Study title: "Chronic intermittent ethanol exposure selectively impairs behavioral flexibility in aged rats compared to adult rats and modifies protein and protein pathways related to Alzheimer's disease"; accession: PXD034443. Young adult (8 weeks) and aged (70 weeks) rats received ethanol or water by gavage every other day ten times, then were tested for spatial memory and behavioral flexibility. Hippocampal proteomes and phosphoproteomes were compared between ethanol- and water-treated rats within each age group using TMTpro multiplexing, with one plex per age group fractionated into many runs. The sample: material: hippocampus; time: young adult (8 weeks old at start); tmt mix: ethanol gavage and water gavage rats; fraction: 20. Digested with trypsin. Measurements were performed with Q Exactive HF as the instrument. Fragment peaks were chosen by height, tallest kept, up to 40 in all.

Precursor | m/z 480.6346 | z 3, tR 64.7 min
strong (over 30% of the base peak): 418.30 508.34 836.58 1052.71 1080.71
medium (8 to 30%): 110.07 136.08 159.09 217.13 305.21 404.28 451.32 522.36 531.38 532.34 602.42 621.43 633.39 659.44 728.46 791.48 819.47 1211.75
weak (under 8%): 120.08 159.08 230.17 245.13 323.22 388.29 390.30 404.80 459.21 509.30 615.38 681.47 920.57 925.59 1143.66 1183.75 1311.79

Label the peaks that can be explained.
m/z 305.21: intact tag
m/z 390.30: a1
m/z 418.30: b1
m/z 451.32: y1
m/z 508.34: y2
m/z 531.38: b2
m/z 602.42: b3
m/z 621.43: y3
m/z 659.44: b4
m/z 791.48: a5
m/z 819.47: b5

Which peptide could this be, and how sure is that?
(tmtpro)-LIAGC(cam)IGK(tmtpro)
Estimated probability: 0.90

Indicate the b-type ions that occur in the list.
b1, b2, b3, b4 and b5.

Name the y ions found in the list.
y1, y2 and y3.